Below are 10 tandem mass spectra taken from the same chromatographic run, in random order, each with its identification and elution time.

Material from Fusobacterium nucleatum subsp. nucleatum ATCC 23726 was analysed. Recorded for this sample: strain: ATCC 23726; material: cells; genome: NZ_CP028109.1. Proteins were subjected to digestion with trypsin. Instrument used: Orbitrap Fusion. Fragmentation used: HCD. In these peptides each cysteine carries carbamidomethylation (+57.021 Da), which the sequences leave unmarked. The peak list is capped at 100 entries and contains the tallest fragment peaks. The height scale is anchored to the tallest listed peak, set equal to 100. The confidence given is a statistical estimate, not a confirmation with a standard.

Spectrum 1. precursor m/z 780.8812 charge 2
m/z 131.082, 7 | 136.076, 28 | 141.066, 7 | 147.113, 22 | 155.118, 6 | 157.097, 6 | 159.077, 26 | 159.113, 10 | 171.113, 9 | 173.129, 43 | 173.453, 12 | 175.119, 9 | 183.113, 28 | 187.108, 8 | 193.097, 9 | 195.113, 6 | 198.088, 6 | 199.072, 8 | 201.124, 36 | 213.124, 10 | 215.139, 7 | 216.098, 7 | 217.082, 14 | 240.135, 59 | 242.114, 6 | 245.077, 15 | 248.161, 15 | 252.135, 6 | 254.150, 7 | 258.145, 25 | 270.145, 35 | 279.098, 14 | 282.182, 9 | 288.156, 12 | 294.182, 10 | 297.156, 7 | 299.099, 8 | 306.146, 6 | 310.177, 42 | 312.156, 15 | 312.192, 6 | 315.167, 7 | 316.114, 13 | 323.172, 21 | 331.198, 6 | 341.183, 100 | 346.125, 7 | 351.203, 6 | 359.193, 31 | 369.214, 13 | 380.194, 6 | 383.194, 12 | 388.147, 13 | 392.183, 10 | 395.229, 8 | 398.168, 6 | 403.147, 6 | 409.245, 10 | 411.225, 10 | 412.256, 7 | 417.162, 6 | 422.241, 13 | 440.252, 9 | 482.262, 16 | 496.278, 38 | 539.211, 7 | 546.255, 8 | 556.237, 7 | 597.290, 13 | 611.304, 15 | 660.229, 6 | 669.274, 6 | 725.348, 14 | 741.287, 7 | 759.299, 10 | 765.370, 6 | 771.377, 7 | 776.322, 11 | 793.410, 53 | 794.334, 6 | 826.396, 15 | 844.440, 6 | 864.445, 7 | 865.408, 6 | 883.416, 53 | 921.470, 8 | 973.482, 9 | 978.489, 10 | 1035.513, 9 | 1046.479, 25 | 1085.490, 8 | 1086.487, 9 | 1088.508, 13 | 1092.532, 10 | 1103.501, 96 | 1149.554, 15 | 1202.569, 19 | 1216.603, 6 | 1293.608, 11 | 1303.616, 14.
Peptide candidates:
* ASVTVGYGTNDSVYK, 99%
Identified fragments:
mz,ion
131.08,a2
136.08,Y immonium
141.07,b2-H2O
147.11,y1
157.10,internal-VG
159.08,b2
159.11,internal-SV-CO
173.13,internal-VT-CO
183.11,internal-VT-H2O
187.11,internal-SV
198.09,internal-TN-H2O
201.12,internal-VT
216.10,internal-TN
240.14,b3-H2O
258.15,b3
270.15,internal-SVT-H2O
288.16,internal-SVT
310.18,y2
331.20,a4
341.18,b4-H2O
359.19,b4
388.15,internal-GTND
409.25,y3
440.25,b5-H2O
496.28,y4
611.30,y5
725.35,y6
826.40,y7
865.41,y8-H2O
883.42,y8
1046.48,y9
1085.49,y10-H2O
1086.49,y10-H2O iso1
1103.50,y10
1202.57,y11
1303.62,y12
tR = 60.3 min

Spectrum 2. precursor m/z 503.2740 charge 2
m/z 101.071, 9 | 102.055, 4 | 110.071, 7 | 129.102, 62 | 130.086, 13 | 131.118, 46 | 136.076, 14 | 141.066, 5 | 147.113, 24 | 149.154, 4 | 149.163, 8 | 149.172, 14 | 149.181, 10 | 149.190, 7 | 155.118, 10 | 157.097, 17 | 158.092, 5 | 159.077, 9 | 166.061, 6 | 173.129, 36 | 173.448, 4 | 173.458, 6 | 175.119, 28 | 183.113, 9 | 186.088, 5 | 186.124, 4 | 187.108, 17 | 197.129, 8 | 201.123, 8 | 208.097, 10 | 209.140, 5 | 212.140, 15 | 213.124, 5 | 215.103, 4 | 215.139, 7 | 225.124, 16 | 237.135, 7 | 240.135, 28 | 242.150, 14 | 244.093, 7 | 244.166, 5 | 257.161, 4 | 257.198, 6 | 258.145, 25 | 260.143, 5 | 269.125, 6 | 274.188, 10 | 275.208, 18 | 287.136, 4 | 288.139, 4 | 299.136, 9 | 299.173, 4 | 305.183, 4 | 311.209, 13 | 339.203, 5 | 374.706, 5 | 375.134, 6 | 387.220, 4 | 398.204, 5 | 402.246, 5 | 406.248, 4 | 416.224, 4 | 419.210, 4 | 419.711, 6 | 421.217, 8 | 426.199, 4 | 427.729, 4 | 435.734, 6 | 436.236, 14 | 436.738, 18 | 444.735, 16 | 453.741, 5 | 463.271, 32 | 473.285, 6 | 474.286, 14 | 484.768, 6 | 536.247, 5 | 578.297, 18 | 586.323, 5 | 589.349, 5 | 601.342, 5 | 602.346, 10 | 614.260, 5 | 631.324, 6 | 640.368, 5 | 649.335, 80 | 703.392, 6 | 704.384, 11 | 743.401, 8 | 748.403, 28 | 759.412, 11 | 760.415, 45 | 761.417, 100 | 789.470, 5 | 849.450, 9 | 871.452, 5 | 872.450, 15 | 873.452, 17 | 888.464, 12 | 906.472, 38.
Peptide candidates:
* VGTVADGMKK, 99%
Identified fragments:
mz,ion
129.10,a2
130.09,y1-NH3
147.11,y1
157.10,b2
240.14,b3-H2O
244.09,internal-ADG
257.20,y2-H2O
258.15,b3
275.21,y2
339.20,b4-H2O
374.71,y7(2+)
375.13,internal-ADGM
406.25,y3
416.22,y8-H2O(2+)
421.22,b9-H2O(2+)
444.74,y9-H2O(2+)
453.74,y9(2+)
463.27,y4
578.30,y5
631.32,y6-H2O
649.34,y6
748.40,y7
849.45,y8
888.46,y9-H2O
906.47,y9
tR = 29.7 min

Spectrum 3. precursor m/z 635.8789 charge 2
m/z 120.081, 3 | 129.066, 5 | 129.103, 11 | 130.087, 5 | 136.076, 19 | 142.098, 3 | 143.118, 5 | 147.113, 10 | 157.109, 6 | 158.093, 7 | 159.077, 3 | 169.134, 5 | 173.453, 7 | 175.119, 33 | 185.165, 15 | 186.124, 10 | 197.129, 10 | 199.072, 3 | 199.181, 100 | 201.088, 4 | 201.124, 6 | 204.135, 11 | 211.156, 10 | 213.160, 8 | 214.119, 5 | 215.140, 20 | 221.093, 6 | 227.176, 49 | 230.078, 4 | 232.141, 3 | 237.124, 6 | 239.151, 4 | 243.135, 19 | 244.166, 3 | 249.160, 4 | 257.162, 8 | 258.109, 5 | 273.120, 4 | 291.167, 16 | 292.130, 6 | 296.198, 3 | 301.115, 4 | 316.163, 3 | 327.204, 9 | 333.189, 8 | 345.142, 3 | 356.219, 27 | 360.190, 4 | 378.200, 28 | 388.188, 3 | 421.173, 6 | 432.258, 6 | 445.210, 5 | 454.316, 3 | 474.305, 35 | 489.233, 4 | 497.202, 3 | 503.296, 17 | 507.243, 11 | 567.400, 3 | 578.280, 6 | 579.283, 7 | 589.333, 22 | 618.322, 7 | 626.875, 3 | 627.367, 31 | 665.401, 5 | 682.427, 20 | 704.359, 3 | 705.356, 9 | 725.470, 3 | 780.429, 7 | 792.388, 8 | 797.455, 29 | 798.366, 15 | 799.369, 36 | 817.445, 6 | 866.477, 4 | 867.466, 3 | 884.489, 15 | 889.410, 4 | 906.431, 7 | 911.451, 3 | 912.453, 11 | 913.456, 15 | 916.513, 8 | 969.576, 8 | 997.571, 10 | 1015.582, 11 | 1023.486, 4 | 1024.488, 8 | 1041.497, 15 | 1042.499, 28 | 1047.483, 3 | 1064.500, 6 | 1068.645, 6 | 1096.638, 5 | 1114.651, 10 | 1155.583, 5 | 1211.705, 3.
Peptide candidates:
* RVVVIDDSIVR, 99%
Identified fragments:
mz,ion
157.11,y1-H2O
158.09,y1-NH3
175.12,y1
239.15,b2-NH3
257.16,y2-NH3
454.32,b4
474.31,y4
567.40,b5
589.33,y5
626.88,p-H2O(2+)
627.37,p-NH3(2+)
665.40,b6-NH3
682.43,b6
704.36,y6
780.43,b7-NH3
797.46,b7
817.45,y7
866.48,b8-H2O
867.47,b8-NH3
884.49,b8
916.51,y8
969.58,a9
997.57,b9
1015.58,y9
1068.65,a10
1096.64,b10
1114.65,y10
tR = 66.2 min

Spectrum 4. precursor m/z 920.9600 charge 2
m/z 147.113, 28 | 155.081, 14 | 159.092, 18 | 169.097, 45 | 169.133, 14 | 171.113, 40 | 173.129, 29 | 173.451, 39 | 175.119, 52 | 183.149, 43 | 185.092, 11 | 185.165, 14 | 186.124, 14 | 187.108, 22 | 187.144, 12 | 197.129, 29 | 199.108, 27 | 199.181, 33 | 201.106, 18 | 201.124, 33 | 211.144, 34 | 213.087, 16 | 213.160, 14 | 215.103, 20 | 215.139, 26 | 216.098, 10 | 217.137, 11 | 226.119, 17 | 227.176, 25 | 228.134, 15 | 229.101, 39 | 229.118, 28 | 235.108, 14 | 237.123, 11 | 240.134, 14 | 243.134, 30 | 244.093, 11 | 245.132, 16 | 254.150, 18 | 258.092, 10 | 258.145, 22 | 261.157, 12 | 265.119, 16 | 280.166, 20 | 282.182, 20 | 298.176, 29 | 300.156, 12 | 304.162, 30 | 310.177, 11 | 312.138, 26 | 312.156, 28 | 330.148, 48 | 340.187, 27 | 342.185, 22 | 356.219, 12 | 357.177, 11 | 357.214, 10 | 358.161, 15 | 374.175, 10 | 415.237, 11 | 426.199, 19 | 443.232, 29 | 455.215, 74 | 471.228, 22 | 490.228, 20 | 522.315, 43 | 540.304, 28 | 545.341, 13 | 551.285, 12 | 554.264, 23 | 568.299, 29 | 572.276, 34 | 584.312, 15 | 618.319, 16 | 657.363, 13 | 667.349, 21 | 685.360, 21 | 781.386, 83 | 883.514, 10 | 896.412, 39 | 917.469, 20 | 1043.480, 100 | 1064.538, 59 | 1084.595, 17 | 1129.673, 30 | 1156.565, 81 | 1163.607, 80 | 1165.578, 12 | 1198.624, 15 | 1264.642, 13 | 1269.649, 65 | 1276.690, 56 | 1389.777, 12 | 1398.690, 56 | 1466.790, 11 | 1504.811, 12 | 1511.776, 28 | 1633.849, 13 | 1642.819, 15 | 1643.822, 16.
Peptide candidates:
* TPMLELIFDYKGEER, 99%
Identified fragments:
mz,ion
171.11,a2
175.12,y1
199.11,b2
304.16,y2
312.14,b3-H2O
330.15,b3
342.19,internal-PML
356.22,internal-LEL
374.18,internal-MLE
415.24,a4
443.23,b4
471.23,internal-PMLE
490.23,y4
554.26,b5-H2O
572.28,b5
584.31,internal-PMLEL
618.32,y5
657.36,a6
667.35,b6-H2O
685.36,b6
781.39,y6
896.41,y7
1043.48,y8
1156.57,y9
1269.65,y10
1398.69,y11
1511.78,y12
1642.82,y13
1643.82,y13 iso1
tR = 114.3 min

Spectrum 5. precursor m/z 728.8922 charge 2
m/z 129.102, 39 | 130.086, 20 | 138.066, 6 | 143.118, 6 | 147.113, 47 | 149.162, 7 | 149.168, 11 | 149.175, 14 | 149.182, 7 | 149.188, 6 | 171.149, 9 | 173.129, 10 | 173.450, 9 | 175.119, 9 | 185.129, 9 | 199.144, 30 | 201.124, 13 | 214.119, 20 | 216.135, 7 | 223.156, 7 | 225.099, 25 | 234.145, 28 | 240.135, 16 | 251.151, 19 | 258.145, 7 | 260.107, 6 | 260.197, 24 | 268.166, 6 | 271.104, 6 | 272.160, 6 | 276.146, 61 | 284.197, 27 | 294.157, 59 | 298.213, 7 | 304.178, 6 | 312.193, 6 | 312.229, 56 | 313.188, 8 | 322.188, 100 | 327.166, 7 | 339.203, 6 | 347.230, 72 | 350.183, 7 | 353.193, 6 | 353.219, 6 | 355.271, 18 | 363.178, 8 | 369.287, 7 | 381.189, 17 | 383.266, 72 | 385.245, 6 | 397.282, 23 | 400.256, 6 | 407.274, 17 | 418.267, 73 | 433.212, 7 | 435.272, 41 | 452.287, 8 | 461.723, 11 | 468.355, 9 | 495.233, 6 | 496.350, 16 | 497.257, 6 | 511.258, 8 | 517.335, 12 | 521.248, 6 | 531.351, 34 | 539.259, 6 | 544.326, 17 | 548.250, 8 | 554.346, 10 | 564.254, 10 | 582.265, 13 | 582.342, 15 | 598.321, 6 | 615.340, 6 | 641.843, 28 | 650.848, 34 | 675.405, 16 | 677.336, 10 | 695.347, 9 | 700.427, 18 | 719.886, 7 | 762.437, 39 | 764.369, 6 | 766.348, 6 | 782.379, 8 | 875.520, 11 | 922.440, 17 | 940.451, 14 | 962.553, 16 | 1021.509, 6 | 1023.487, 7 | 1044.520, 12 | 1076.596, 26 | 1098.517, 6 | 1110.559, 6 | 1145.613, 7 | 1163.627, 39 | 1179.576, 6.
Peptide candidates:
* GVHSNSISGTVASLK, 99%
Identified fragments:
mz,ion
129.10,a2
130.09,y1-NH3
147.11,y1
173.13,internal-SI-CO
201.12,internal-SI
225.10,internal-HS
240.14,internal-ISG-H2O
258.15,internal-ISG
260.20,y2
272.16,internal-TVA
276.15,b3-H2O
294.16,b3
347.23,y3
353.19,a4
363.18,b4-H2O
381.19,b4
400.26,y4-H2O
418.27,y4
461.72,b10-H2O(2+)
495.23,b5
511.26,b11-H2O(2+)
517.34,y5
564.25,b6-H2O
582.27,b6
641.84,y13-H2O(2+)
650.85,y13(2+)
675.41,y7
677.34,b7-H2O
695.35,b7
719.89,p-H2O(2+)
762.44,y8
764.37,b8-H2O
782.38,b8
875.52,y9
922.44,b10-H2O
940.45,b10
962.55,y10
1021.51,b11-H2O
1076.60,y11
1110.56,b12
1145.61,y12-H2O
1163.63,y12
1179.58,b13-H2O
tR = 58.5 min

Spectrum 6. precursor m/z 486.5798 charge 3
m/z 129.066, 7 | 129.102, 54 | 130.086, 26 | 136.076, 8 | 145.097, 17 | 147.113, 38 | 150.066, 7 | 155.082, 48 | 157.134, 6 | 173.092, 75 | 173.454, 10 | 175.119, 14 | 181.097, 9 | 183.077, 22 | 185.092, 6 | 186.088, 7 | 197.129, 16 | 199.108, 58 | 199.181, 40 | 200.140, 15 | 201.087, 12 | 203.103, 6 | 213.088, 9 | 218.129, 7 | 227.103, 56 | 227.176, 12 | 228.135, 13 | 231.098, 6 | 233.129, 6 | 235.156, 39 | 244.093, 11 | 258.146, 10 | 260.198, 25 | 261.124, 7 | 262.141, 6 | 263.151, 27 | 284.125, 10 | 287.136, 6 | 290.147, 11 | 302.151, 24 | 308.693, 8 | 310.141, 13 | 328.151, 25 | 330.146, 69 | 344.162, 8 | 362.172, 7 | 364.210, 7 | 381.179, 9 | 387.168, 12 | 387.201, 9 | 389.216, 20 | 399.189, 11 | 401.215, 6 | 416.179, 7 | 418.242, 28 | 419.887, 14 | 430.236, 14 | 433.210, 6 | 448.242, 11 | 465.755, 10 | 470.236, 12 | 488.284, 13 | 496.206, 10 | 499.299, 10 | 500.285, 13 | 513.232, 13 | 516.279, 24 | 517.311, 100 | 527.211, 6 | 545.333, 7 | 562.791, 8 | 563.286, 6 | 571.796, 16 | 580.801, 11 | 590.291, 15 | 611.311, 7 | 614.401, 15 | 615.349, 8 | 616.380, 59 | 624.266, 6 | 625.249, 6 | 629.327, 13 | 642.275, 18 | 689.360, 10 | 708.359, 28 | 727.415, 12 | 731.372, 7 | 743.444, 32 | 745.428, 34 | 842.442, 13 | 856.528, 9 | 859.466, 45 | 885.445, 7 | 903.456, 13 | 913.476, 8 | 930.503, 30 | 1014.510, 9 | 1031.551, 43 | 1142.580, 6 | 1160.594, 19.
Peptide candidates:
* EAPETANEVVRDK, 99%
Identified fragments:
mz,ion
129.10,y1-H2O
130.09,y1-NH3
147.11,y1
173.09,a2
183.08,b2-H2O
186.09,internal-AN
199.11,internal-PE-CO
201.09,b2
203.10,internal-ET-CO
213.09,internal-ET-H2O
227.10,internal-PE
231.10,internal-ET
244.09,internal-NE
262.14,y2
287.14,internal-TAN
308.69,y5(2+)
310.14,internal-PET-H2O
328.15,internal-PET
364.21,y6-H2O(2+)
399.19,internal-APET
401.22,y3-NH3
416.18,internal-ETAN
418.24,y3
419.89,y11(3+)
430.24,y7(2+)
465.76,y8(2+)
499.30,y4-H2O
500.29,y4-NH3
513.23,internal-PETAN
516.28,y9(2+)
517.31,y4
571.80,y10-H2O(2+)
580.80,y10(2+)
590.29,b11-NH3(2+)
616.38,y5
629.33,y11(2+)
642.28,internal-PETANE
727.42,y6-H2O
745.43,y6
842.44,y7-NH3
859.47,y7
913.48,y8-NH3
930.50,y8
1031.55,y9
1142.58,y10-H2O
1160.59,y10
tR = 39.9 min

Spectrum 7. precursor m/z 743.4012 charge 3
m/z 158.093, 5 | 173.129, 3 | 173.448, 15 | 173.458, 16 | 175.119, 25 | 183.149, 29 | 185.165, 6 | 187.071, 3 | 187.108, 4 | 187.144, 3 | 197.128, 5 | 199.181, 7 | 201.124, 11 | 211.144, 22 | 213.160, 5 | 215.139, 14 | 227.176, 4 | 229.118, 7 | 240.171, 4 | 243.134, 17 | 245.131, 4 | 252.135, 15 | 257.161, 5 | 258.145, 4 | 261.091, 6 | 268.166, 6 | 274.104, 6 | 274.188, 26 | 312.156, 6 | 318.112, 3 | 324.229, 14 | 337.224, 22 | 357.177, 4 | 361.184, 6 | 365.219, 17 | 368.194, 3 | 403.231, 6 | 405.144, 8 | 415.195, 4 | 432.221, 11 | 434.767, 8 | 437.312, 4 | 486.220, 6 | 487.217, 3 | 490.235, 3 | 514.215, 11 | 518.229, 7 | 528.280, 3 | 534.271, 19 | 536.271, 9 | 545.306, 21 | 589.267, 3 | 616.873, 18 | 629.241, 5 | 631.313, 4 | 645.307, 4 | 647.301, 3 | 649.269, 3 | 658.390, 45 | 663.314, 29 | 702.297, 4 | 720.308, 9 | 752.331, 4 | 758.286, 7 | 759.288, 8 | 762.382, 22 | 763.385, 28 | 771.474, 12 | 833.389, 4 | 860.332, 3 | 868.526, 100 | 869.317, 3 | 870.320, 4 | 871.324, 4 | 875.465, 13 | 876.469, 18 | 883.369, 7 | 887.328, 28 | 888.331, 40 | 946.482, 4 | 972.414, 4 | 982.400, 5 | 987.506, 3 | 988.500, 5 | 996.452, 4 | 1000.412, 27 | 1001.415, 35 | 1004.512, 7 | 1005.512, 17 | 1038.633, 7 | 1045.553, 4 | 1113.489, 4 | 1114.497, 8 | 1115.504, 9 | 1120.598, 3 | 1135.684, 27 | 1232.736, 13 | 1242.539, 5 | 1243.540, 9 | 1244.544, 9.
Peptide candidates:
* ISGEMIMAYPPGIPIIIAGER, 99%
Identified fragments:
mz,ion
158.09,y1-NH3
173.13,a2
175.12,y1
201.12,b2
252.14,internal-PPG
258.15,b3
268.17,internal-PGI
274.10,internal-SGE
318.11,internal-GEM
324.23,internal-IPI
361.18,y3
365.22,internal-PPGI
405.14,internal-SGEM
415.20,y4-NH3
432.22,y4
434.77,y8(2+)
437.31,internal-IPII
490.24,a5
518.23,b5
528.28,y5-NH3
545.31,y5
616.87,y12(2+)
631.31,b6
658.39,y6
771.47,y7
833.39,b8
868.53,y8
996.45,b9
1038.63,y10
1135.68,y11
1232.74,y12
tR = 126.3 min

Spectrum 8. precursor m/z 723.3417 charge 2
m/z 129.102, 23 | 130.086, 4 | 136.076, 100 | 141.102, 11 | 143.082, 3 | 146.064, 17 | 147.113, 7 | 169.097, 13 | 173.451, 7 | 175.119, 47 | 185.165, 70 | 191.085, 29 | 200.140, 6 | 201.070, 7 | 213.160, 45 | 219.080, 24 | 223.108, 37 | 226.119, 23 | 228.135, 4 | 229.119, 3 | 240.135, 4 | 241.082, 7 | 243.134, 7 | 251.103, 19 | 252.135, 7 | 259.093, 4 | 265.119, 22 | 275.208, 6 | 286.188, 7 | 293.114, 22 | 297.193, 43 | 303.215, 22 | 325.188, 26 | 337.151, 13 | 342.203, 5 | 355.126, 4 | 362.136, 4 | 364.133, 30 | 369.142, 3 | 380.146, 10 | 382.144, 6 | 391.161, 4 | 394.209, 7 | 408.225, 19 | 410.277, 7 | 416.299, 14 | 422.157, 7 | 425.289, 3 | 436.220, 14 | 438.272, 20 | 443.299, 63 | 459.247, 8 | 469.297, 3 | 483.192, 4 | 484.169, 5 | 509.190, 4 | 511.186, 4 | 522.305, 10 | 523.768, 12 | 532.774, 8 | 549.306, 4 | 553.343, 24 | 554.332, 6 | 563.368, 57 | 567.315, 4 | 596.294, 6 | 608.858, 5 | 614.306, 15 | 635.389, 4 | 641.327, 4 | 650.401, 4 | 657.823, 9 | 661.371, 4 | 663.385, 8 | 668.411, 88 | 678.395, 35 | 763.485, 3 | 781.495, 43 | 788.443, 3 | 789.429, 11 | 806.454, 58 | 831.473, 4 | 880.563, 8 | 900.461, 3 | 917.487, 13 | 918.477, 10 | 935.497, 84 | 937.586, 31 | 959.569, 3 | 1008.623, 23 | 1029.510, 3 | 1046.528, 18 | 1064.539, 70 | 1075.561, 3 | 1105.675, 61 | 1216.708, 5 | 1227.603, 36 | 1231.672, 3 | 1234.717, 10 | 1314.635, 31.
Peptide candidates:
* MSYEEQDFIKR, 99%
Identified fragments:
mz,ion
136.08,Y immonium
175.12,y1
191.09,a2
201.07,b2-H2O
219.08,b2
223.11,internal-SY-CO
241.08,internal-EE-H2O
251.10,internal-SY
259.09,internal-EE
265.12,internal-YE-CO
286.19,y2-NH3
293.11,internal-YE
303.22,y2
362.14,internal-SYE-H2O
364.13,b3-H2O
380.15,internal-SYE
382.14,b3
391.16,internal-QDF
416.30,y3
422.16,internal-YEE
459.25,y7-H2O(2+)
483.19,a4
509.19,internal-SYEE
511.19,b4
523.77,y8-H2O(2+)
532.77,y8(2+)
563.37,y4
614.31,y9(2+)
657.82,y10(2+)
661.37,y5-NH3
678.40,y5
788.44,y6-H2O
789.43,y6-NH3
806.45,y6
917.49,y7-H2O
918.48,y7-NH3
935.50,y7
1046.53,y8-H2O
1064.54,y8
1227.60,y9
1314.64,y10
Apparently also in the isolation window: VIEPAGVLPQPAKK (2+, m/z 723.94): y1 147.11, b2 213.16, y2 275.21, b3 342.20, y4 443.30, b6 567.32, y6 668.41, y7 781.50, y8 880.56, y9 937.59, y10 1008.62, y11 1105.68, y12 1234.72
tR = 64.2 min

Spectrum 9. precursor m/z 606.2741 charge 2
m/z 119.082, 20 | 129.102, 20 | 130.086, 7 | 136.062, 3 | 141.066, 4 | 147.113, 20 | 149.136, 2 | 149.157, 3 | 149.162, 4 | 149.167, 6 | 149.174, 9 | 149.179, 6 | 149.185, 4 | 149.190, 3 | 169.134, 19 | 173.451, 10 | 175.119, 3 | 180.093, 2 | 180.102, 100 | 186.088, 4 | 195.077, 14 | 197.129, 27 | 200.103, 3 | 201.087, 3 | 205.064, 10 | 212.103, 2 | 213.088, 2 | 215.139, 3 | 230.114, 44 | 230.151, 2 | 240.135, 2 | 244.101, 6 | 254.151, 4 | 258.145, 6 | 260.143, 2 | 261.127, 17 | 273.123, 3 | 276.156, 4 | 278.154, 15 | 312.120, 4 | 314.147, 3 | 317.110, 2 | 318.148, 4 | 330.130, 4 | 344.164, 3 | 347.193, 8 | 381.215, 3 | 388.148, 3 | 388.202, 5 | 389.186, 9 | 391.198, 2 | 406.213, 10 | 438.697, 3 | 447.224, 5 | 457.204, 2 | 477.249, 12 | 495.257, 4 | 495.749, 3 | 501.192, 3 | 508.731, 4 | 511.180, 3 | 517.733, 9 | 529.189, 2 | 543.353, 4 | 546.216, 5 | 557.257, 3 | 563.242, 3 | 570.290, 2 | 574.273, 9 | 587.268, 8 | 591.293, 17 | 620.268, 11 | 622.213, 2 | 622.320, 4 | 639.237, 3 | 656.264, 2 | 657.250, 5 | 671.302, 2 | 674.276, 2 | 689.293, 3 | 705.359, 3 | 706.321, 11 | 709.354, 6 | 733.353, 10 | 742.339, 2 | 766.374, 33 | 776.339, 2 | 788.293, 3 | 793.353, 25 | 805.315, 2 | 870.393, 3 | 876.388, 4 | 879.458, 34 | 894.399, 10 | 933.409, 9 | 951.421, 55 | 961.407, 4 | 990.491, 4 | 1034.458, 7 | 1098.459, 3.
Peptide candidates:
* LM(ox)GTSDNAQMK, 99%
Identified fragments:
mz,ion
129.10,y1-H2O
130.09,y1-NH3
147.11,y1
197.13,b2-CH4SO
254.15,b3-CH4SO
260.14,y2-H2O
261.13,b2
278.15,y2
314.15,internal-NAQ
317.11,internal-SDN
318.15,b3
388.15,internal-SDNA
388.20,y3-H2O
389.19,y3-NH3
406.21,y3
438.70,y8-H2O(2+)
477.25,y4
557.26,b6-CH4SO
574.27,p-CH4SO(2+)
591.29,y5
671.30,b7-CH4SO
689.29,y6-NH3
706.32,y6
742.34,b8-CH4SO
793.35,y7
870.39,b9-CH4SO
876.39,y8-H2O
894.40,y8
933.41,y9-H2O
951.42,y9
1034.46,y10-CH4SO
1098.46,y10
tR = 30.5 min

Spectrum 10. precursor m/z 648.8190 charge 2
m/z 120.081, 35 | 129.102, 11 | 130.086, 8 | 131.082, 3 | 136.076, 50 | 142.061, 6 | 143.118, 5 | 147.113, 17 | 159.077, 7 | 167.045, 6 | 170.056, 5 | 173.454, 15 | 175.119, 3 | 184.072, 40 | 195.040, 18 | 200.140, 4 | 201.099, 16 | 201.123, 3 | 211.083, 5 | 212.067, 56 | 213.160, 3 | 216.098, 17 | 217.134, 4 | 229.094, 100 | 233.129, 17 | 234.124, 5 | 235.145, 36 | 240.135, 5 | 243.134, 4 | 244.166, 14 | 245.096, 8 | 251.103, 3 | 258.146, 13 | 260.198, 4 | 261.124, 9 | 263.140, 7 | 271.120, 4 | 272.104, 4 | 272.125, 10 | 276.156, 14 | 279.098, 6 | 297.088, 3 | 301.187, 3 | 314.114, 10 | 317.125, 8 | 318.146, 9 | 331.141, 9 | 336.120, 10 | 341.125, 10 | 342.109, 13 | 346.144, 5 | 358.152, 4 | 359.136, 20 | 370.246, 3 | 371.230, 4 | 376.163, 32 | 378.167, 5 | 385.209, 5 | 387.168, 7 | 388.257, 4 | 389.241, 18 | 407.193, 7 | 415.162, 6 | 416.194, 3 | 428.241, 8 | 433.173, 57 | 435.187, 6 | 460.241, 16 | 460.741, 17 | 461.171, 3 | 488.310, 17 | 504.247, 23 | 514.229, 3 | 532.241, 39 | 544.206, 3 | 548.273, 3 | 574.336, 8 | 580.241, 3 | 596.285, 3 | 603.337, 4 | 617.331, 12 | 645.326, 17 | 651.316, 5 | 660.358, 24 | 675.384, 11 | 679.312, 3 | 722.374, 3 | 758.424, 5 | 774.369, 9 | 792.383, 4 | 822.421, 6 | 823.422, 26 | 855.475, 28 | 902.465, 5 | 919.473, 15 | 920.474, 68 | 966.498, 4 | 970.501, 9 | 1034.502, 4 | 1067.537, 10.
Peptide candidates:
* VYDPM(ox)TWQLK, 99%
Identified fragments:
mz,ion
129.10,y1-H2O
130.09,y1-NH3
136.08,Y immonium
147.11,y1
235.15,a2
260.20,y2
263.14,b2
370.25,y3-H2O
371.23,y3-NH3
378.17,b3
388.26,y3
428.24,y7-CH4SO(2+)
460.24,y7(2+)
460.74,y7(2+) iso1
574.34,y4
675.38,y5
758.42,y6-CH4SO
822.42,y6
855.48,y7-CH4SO
919.47,y7
970.50,y8-CH4SO
1034.50,y8
Apparently also in the isolation window: NNFPYGDVIEK (2+, m/z 648.32): b2 229.09, y2 276.16, b3 376.16, y3 389.24, y4 488.31, y5 603.34, y6 660.36, y7 823.42, y8 920.47, y9 1067.54
tR = 76.6 min